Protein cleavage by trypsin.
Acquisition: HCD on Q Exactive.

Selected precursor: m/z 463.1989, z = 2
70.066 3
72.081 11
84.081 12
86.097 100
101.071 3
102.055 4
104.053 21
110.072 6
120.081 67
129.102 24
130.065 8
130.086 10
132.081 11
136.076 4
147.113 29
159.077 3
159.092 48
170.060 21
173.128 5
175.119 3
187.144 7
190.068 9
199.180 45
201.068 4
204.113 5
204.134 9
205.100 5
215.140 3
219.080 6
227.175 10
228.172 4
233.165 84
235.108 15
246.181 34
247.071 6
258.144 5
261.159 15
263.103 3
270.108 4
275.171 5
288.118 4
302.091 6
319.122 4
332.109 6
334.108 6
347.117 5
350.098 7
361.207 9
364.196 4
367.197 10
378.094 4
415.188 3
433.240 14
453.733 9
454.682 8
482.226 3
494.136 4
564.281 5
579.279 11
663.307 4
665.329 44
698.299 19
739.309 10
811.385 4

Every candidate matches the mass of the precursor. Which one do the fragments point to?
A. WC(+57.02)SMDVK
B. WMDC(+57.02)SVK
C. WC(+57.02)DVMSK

Option A, WC(+57.02)SMDVK. b and y ions matched to peaks: 6 for A, 3 for B and 4 for C.

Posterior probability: 0.99
Fragment annotation:
| m/z | ion |
|---|---|
| 159.092 | Imm-W |
| 246.181 | y2 |
| 147.113 | y1 |
| 129.102 | y1-H2O |
| 104.053 | Imm-M |
| 84.081 | Imm-K-NH3 |
| 72.081 | Imm-V |
| 579.279 | y5 |
| 130.086 | y1-NH3 |
| 739.309 | y6 |
| 361.207 | y3 |
| 454.682 | precursor-NH3(2+) |
| 334.108 | internal-SMD |
| 347.117 | b2 |
| 494.136 | internal-C(+57.02)SMD |
| 228.172 | y2-H2O |
| 319.122 | a2 |
Probably mixed in: LLTDDYGK, charge 2, m/z 462.74; its peaks: y2 204.134, b2 227.175, y3 367.197, y4 482.226, y6 698.299, y7 811.385